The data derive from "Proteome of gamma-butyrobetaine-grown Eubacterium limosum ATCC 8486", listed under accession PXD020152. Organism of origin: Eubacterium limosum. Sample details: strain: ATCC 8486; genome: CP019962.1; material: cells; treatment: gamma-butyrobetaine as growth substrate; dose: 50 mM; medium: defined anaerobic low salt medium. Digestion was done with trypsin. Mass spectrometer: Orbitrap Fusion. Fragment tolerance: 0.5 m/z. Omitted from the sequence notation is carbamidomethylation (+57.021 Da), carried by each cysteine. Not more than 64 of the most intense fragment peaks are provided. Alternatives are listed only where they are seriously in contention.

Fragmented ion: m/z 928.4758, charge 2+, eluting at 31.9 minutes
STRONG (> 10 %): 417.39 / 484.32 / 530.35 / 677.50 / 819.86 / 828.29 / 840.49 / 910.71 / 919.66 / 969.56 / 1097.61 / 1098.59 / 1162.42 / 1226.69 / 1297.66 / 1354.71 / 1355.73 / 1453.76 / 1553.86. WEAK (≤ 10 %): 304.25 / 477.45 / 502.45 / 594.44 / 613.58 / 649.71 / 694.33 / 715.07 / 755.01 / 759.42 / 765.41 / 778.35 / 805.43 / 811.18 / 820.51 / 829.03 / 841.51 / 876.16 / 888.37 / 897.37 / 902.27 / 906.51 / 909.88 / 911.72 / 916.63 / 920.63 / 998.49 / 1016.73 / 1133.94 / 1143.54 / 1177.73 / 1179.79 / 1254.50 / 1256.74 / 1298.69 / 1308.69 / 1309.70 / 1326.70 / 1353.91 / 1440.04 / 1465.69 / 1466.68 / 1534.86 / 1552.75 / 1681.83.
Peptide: VTTTVGAEQEYFLIER, 99%
PTMs: none
Chemical formula: C83H130N20O28
Precursor mass error: +0.4 ppm
Intensity explained: 60%
Backbone bonds with an ion: 12 of 15
Neutral mass: 1854.937 Da
Order not fixed by the main ion series: V1-T4
Annotation:
ion	m/z
y(2)	304.25
y(3)	417.39
b(5)-H2O	484.32
b(5)	502.45
y(4)	530.35
y(5)	677.50
b(8)	759.42
y(6)	840.49
y(6) isotope	841.51
precursor-H2O(2+)	919.66
y(7)	969.56
b(10)-H2O	998.49
b(10)	1016.73
y(8)	1097.61
y(8) isotope	1098.59
b(11)	1179.79
y(9)	1226.69
y(10)	1297.66
b(12)-H2O	1308.69
b(12)-NH3	1309.70
b(12)	1326.70
y(11)	1354.71
y(11) isotope	1355.73
y(12)	1453.76
b(14)-H2O	1534.86
b(14)	1552.75
b(15)	1681.83